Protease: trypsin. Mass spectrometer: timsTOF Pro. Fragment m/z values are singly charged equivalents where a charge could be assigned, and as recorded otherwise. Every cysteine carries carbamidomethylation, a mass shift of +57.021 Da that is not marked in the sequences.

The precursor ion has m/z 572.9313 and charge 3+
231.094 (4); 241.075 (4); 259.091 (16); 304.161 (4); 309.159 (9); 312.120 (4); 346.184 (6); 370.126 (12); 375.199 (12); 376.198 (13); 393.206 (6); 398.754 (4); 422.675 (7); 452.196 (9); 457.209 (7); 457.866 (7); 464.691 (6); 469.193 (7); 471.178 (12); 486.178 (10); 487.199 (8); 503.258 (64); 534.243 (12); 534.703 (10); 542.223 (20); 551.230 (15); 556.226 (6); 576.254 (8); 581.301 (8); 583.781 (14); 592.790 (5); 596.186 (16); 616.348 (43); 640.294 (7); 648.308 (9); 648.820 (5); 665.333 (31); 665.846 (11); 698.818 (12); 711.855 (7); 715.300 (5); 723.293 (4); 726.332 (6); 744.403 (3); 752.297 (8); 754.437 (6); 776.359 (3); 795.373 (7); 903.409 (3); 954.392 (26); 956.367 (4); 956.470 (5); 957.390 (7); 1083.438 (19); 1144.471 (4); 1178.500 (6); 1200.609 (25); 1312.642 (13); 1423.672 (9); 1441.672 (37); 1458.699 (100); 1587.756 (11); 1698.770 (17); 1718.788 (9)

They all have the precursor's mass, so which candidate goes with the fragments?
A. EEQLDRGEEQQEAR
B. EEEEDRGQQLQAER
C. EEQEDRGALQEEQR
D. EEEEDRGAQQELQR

B.

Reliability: 99%
Labelled peaks: [(1458.699, "y12"), (503.258, "y4"), (616.348, "y5"), (1441.672, "y12-NH3"), (665.333, "y11(2+)"), (1200.609, "y10"), (542.223, "b9-H2O(2+)"), (1083.438, "b9-H2O"), (259.091, "b2"), (551.230, "b9(2+)"), (1312.642, "y11-NH3"), (375.199, "y3"), (370.126, "b3-H2O"), (1587.756, "y13"), (487.199, "b8(2+)"), (231.094, "a2"), (956.367, "b8-NH3"), (304.161, "y2"), (744.403, "y6")]